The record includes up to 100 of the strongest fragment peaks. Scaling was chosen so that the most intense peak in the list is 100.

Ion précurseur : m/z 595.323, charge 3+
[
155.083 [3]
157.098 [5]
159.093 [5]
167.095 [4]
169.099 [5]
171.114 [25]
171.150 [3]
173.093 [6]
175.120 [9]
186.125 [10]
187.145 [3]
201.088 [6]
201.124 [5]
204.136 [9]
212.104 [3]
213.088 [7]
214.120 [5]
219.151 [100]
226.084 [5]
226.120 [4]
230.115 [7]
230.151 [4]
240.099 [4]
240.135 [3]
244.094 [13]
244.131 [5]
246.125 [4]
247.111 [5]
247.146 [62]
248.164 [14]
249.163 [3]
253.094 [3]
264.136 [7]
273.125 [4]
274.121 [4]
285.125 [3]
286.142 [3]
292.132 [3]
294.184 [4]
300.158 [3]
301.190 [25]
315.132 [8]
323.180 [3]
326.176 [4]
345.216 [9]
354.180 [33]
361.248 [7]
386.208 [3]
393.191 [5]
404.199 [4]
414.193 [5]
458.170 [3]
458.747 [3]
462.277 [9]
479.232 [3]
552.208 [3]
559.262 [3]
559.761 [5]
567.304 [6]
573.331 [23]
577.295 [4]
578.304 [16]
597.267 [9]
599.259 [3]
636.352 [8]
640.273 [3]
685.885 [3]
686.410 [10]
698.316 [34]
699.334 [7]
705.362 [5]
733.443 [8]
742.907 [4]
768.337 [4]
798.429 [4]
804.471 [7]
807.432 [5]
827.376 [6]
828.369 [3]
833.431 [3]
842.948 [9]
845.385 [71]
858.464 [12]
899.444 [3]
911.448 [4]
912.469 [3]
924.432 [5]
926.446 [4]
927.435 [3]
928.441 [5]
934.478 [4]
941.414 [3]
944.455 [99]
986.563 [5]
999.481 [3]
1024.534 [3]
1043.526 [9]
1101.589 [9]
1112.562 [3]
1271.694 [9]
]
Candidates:
  VAENVGIDKGDIPDLTK - very high
PTMs: none
Monoisotopic mass: 1782.9363 Da
Bond coverage: 12 of 16
Order taken from the database: G6-I7, G10-D11, P13-D14, T16-K17
Peak assignments: [(171.114, "b2"), (230.151, "y2-H2O"), (248.164, "y2"), (300.158, "b3"), (361.248, "y3"), (573.331, "y5"), (636.352, "y12++"), (685.885, "y13++"), (686.410, "y6"), (742.907, "y14++"), (798.429, "y15-H2O++"), (807.432, "y15++"), (842.948, "y16++"), (858.464, "y8"), (986.563, "y9"), (1101.589, "y10"), (1271.694, "y12")]

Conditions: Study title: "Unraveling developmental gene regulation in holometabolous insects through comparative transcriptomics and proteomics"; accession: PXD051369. Sampled organism(s): Bombyx mori. Sample conditions: material: whole animal; time: egg, freshly laid (white); stage: egg. Proteolytic enzyme: trypsin. The spectra come from Orbitrap Exploris 480, and fragmentation was by HCD.